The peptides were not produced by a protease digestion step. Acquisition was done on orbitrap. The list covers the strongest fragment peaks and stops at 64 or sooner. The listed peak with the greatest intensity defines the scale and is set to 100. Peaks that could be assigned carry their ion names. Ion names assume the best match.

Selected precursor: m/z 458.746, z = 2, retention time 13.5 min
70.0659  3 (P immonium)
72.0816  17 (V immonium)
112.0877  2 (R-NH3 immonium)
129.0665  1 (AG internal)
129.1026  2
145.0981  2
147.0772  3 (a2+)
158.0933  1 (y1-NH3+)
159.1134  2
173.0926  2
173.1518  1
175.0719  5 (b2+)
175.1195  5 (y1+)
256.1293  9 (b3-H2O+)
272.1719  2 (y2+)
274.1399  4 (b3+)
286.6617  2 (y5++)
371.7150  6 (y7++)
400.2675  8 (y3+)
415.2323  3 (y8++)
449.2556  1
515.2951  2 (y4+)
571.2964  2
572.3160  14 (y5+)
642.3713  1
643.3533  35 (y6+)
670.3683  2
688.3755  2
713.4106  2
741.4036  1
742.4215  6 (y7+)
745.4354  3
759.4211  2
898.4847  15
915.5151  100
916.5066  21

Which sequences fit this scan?
- SSVAGDKPR (confidence 0.99)

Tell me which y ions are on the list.
y1, y2, y3, y4, y5, y6, y7 and y8.

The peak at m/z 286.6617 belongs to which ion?
m/z 286.6617 is labelled y5++, which refers to the last 5 residues (GDKPR), charge 2+.

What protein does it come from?
Immunoglobulin mu Fc receptor (FCMR, O60667), residues 194 to 202.

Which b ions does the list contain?
b2 and b3.